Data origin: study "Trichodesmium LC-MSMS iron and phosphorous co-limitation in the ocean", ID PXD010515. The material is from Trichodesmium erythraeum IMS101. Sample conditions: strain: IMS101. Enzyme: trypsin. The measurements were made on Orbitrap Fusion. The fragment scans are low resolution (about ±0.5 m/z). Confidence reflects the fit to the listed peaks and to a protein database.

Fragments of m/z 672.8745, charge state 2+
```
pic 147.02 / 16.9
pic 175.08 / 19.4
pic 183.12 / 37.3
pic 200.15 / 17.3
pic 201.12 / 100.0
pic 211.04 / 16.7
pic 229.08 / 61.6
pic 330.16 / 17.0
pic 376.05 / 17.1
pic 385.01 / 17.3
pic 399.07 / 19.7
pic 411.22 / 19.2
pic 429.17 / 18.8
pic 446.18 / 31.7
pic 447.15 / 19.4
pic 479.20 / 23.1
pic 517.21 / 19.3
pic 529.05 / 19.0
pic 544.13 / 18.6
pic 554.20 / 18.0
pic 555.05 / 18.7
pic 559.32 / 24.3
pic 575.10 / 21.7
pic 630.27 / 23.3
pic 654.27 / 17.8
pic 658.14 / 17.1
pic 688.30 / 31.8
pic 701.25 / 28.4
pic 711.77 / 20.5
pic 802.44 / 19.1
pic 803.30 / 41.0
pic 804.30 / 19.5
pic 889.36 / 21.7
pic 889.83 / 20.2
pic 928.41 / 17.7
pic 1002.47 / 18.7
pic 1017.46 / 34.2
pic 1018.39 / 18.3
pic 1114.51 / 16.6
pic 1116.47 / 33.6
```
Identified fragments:
- 147.02: y1
- 446.18: y3
- 559.32: y4
- 688.30: y5
- 803.30: y6
- 1017.46: y8
- 1116.47: y9
- 229.08: b2
- 429.17: b4
- 211.04: b2-H2O
- 411.22: b4-H2O
- 201.12: a2
- 804.30: y6 M+1
- 1018.39: y8 M+1
Leading candidate: DLVTIDELWIK 99%
Molecular formula: C63H101N13O19; Matched intensity: 47%; From protein: GUN4-like (Tery_0174, Q11A08); Protein positions: 456-466; Taxon: Trichodesmium erythraeum; Measured neutral mass: 1343.734 Da; Order taken from the database: D1-L2, W9-I10